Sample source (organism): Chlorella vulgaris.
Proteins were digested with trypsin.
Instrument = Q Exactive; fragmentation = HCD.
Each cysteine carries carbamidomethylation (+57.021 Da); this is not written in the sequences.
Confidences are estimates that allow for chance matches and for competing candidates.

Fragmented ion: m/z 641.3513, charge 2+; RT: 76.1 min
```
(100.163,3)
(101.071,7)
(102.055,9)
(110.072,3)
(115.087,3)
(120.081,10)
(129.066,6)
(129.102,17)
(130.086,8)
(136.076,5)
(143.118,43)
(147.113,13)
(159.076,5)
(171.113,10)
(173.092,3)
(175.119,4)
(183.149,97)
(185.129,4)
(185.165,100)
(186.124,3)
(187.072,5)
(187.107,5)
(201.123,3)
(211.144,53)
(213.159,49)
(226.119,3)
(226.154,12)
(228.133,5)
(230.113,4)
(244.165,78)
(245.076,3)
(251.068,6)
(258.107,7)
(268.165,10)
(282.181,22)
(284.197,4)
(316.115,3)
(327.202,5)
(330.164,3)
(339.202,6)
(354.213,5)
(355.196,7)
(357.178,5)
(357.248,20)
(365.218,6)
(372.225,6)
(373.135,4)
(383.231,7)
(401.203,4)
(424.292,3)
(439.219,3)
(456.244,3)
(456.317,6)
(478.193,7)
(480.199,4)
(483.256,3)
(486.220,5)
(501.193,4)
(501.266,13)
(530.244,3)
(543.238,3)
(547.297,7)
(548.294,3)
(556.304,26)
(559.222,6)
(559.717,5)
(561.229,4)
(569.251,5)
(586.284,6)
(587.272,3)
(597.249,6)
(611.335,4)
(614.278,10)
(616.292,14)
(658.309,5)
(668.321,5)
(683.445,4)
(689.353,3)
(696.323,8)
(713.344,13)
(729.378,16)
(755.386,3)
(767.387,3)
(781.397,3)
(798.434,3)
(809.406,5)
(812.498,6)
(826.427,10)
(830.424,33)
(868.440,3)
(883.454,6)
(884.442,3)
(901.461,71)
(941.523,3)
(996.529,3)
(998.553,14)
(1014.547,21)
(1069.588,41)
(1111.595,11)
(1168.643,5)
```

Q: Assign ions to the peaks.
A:
Q immonium: 101.071
E immonium: 102.055
y(1)-H2O: 129.102
y(1)-NH3: 130.086
a(2): 143.118
y(1): 147.113
b(2): 171.113
y(2)-H2O: 226.154
y(2): 244.165
b(3): 268.165
int. PLA: 282.181
int. TLD: 330.164
y(3)-H2O: 354.213
y(3)-NH3: 355.196
y(3): 372.225
int. DEQ: 373.135
int. PLAT: 383.231
int. ATLD: 401.203
y(4)-H2O: 483.256
int. LDEQ: 486.220
y(4): 501.266
y(10)-H2O++: 547.297
y(10)++: 556.304
int. PLATLD: 611.335
y(5): 616.292
y(6): 729.378
y(7): 830.424
y(8)-H2O: 883.454
y(8)-NH3: 884.442
y(8): 901.461
y(9)-H2O: 996.529
y(9): 1014.547
y(10): 1111.595

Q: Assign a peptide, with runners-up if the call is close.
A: GIPLATLDEQPK, high, 90%
Likely interfering peptide: IVAGEENLVLPK, 2+, precursor 641.38. Ions: b(2) 213.159, b(3) 284.197, y(3) 357.248, y(4) 456.317, y(6) 683.445, b(7) 713.344, b(8) 826.427, y(8) 941.523, y(9) 998.553, y(10) 1069.588